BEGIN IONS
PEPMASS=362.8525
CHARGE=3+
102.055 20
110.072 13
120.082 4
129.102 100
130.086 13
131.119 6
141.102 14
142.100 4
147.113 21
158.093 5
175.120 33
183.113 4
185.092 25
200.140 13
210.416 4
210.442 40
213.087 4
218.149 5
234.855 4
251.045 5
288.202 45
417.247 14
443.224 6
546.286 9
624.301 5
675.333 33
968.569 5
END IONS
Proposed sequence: DPAKEEELR, probability 99%
Modifications: none | Calculated monoisotopic mass: 1085.5353 Da | Matched intensity: 41% | Cleavages seen: 6 of 8 | Source protein: Methionine--tRNA ligase (metG, P37465) | Location: 449-457 | Species: Bacillus subtilis
Fragment assignments: 102.055 -> immonium E | 158.093 -> y1-NH3 | 175.120 -> y1 | 185.092 -> a2 | 213.087 -> b2 | 288.202 -> y2 | 417.247 -> y3 | 546.286 -> y4 | 675.333 -> y5

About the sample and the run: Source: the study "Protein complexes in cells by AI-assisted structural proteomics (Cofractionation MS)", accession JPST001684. The sample was prepared from Bacillus subtilis subsp. subtilis str. 168. Proteins were proteolysed with trypsin. Acquisition was done on Q Exactive.